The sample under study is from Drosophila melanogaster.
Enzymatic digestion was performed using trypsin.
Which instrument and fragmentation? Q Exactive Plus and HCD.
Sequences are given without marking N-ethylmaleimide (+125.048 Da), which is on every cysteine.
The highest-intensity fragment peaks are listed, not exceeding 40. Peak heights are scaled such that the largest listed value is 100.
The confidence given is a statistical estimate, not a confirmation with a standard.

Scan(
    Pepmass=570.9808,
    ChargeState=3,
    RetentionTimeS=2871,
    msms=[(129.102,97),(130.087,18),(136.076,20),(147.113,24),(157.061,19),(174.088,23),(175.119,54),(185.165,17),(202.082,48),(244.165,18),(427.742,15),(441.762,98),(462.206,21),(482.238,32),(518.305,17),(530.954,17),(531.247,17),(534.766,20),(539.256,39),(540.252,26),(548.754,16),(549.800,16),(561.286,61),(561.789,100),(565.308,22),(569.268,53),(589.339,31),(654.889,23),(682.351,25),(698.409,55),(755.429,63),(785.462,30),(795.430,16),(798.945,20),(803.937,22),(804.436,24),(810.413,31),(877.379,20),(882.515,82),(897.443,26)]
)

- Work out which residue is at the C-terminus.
  Arginine, R.

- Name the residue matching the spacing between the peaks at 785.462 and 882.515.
  Observed 97.053, residue mass 97.053, matched to proline (P).

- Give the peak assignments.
  174.088 is a2, 175.119 is y1, 202.082 is b2, 441.762 is y9²⁺, 518.305 is y5, 565.308 is prec-NH3³⁺, 589.339 is y6, 654.889 is y13²⁺, 698.409 is y14²⁺, 755.429 is y15²⁺, 785.462 is y8, 798.945 is y16²⁺, 882.515 is y9

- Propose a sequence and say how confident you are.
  {"NSNSNALKPPVATGGKR": "almost certain, 99%"}

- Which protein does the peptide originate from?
  Kinesin-like protein Klp61F (Klp61F, P46863), residues 1020 to 1036.

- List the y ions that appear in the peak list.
  y1, y5, y6, y8, y9, y13, y14, y15 and y16.